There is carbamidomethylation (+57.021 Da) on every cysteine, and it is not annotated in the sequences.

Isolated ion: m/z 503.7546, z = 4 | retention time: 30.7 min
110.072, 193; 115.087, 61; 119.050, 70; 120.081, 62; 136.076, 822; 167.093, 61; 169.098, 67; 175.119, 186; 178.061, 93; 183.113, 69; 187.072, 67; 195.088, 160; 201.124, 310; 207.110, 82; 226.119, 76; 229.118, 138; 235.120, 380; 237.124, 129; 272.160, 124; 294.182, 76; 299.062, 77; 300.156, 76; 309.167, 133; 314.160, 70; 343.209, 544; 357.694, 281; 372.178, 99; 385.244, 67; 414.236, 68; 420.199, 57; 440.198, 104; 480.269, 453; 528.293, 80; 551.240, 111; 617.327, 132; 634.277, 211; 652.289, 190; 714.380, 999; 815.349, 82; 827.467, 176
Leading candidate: GHPAGMTYAAN(deam)ILPHHPAR, probability 99%
Chemical formula: C89H134N28O24S | Intensity explained: 85% | Cleavages seen: 12 of 18 | Taxon: Homo sapiens | Measured neutral mass: 2010.989 Da | Residues the ladder does not order: G1-H2, P3-G5, N11-I12, P17-A18
What each peak is:
110.072, 193 (imm H); 115.087, 61 (unknown); 119.050, 70 (unknown); 120.081, 62 (unknown); 136.076, 822 (imm Y); 167.093, 61 (a2); 169.098, 67 (internal PA); 175.119, 186 (y1); 178.061, 93 (unknown); 183.113, 69 (unknown); 187.072, 67 (internal AN(deam)); 195.088, 160 (b2); 201.124, 310 (internal N(deam)I-CO); 207.110, 82 (unknown); 226.119, 76 (internal PAG); 229.118, 138 (internal N(deam)I); 235.120, 380 (internal HP); 237.124, 129 (unknown); 272.160, 124 (unknown); 294.182, 76 (unknown); 299.062, 77 (unknown); 300.156, 76 (internal AN(deam)I); 309.167, 133 (y5^2); 314.160, 70 (unknown); 343.209, 544 (y3); 357.694, 281 (y6^2); 372.178, 99 (internal PHH); 385.244, 67 (unknown); 414.236, 68 (y7^2); 420.199, 57 (b5); 440.198, 104 (unknown); 480.269, 453 (y4); 528.293, 80 (y9^2); 551.240, 111 (b6); 617.327, 132 (y5); 634.277, 211 (b7-H2O); 652.289, 190 (b7); 714.380, 999 (y6); 815.349, 82 (b8); 827.467, 176 (y7)

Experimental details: The sample was prepared from Homo sapiens. Digestion enzyme: trypsin. MS2 fragmentation method: HCD.